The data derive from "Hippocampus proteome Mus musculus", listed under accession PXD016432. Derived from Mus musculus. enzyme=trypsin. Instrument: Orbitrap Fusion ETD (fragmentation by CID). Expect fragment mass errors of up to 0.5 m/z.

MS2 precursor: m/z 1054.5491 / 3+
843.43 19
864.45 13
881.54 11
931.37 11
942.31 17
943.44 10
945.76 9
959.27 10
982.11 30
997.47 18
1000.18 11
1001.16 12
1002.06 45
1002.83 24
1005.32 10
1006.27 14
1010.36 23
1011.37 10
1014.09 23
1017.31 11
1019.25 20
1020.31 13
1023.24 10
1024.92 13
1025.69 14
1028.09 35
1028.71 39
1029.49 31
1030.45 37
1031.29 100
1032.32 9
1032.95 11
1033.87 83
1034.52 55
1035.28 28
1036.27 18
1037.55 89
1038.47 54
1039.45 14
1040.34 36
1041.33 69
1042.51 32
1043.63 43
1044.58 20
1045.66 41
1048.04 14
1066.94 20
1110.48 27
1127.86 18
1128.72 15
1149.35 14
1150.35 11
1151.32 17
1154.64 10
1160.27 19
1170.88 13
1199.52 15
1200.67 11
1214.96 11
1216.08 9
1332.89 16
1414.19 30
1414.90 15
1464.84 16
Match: KVPEPEAIPPN[Deamidated]ILSYLVTGISVNC[Carbamidomethyl]AYTSK - medium, 65%
Neutral mass: 3160.625 Da
Labelled peaks: 843.43 -> y7, 942.31 -> y8 +V, 1199.52 -> y11 +GIS, 864.45 -> b8, 982.11 -> b18 2+, 1160.27 -> b22 2+, 1332.89 -> b25 2+ +NC[Carbamidomethyl]A, 1414.19 -> b26 2+ +Y, 1464.84 -> b27 2+ +T, 943.44 -> y8 isotope, 1200.67 -> y11 isotope